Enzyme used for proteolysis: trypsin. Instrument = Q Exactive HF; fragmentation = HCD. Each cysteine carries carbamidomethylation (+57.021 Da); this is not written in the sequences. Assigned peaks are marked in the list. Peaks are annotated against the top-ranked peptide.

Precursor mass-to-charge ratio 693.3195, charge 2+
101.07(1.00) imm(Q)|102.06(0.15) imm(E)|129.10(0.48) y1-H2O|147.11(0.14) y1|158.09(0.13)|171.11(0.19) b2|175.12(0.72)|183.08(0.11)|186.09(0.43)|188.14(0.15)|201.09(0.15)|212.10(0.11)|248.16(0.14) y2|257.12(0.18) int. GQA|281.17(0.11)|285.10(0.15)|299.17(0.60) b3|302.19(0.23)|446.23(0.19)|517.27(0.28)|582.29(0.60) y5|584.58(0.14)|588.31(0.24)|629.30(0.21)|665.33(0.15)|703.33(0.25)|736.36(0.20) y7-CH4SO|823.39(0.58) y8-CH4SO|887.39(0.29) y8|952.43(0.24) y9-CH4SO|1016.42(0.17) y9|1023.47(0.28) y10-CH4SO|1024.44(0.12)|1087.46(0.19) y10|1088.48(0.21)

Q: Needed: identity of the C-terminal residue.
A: Lysine (K)

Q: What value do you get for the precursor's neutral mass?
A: 1384.624 Da [(m/z − 1.00728) × 2].

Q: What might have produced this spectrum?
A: LGQAESAM(ox)GNYTK - 99%

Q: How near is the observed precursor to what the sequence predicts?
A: The calculated m/z is 693.3219, so the error is -3.5 ppm.